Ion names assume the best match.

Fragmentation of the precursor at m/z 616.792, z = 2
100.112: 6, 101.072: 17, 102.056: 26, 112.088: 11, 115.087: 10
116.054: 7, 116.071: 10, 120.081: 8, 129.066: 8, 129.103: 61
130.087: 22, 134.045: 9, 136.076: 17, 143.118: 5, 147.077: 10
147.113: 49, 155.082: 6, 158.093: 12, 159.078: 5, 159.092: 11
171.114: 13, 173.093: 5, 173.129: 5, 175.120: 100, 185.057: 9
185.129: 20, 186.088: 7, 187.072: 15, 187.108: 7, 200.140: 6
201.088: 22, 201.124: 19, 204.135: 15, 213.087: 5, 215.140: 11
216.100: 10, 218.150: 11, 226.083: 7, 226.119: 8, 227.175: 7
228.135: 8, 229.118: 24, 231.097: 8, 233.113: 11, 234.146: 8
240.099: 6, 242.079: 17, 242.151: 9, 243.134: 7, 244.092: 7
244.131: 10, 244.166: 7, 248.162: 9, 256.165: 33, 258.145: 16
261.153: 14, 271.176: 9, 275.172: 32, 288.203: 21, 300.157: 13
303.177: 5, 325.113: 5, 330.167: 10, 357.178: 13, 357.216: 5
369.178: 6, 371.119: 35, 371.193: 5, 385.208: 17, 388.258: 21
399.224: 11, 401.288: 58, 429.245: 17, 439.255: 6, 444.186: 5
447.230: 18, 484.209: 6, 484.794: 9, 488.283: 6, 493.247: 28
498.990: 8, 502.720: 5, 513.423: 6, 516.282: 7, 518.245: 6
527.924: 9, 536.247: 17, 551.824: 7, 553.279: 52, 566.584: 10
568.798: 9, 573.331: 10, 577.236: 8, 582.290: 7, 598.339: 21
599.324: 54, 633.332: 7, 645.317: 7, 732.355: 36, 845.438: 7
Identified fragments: y1-H2O (129.103), y1 (147.113), y8 (732.355), b4-NH3 (371.119), y3 (275.172), Imm-E (102.056), y1-NH3 (130.087), b3-NH3 (242.079), y5 (429.245), y3-NH3 (258.145), y2 (204.135), b2-NH3 (185.057), y2-NH3 (187.108), y7 (645.317), y9 (845.438), y6 (516.282), b5-NH3 (484.209)
Candidate: SNGELSESPGAGK, very strong, 99%
Theoretical neutral mass: 1231.5681 Da | Matched intensity: 25% | Bonds covered: 8 of 12 | Taxon: Homo sapiens | Precursor neutral mass: 1231.569 Da | Order not fixed by the main ion series: S1-E4, P9-G10

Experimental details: Source organism: Homo sapiens. Sample conditions: strain: HCT116 RAD21-mAID-mClover OsTIR1; material: chromatin-bound protein immunoprecipitate. The proteins had been digested by trypsin. Run on Q Exactive. Fragments with a clear isotope pattern were recalculated as singly charged ions.